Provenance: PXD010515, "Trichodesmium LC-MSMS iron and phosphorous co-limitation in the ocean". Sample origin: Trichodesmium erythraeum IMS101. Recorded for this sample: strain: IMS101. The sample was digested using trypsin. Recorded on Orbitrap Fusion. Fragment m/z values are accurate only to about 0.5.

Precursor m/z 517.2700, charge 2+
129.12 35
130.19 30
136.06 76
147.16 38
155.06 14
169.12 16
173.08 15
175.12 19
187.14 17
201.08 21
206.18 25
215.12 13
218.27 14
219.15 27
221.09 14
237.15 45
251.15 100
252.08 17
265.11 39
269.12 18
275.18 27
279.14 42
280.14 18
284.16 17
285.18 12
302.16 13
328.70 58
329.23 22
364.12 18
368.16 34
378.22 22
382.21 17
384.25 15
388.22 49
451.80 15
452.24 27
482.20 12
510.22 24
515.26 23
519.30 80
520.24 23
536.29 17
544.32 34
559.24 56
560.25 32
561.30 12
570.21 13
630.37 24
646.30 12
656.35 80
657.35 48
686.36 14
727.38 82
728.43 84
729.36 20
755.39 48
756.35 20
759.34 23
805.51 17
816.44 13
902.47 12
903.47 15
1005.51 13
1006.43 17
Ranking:
1. MFVHMIGAK: 99%
PTMs: none; Calculated monoisotopic mass: 1032.5249 Da; Error: +0.5 ppm; Intensity explained: 40%; Bond coverage: 8 of 8; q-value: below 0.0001; Protein match: Caffeoyl-CoA O-methyltransferase (Tery_2976, Q110E0); Location: 109-117; Observed mass: 1032.525 Da; Residues the ladder does not order: none
Peaks accounted for:
ion	m/z
y1-H2O	129.12
y1	147.16
y2-NH3	201.08
y2	218.27
a2	251.15
y3	275.18
b2	279.14
y6^2	328.70
b3	378.22
y4	388.22
y8^2	451.80
b4	515.26
y5	519.30
y5 isotope	520.24
b5	646.30
y6	656.35
y7	755.39
y7 isotope	756.35
b6	759.34
b7	816.44
y8	902.47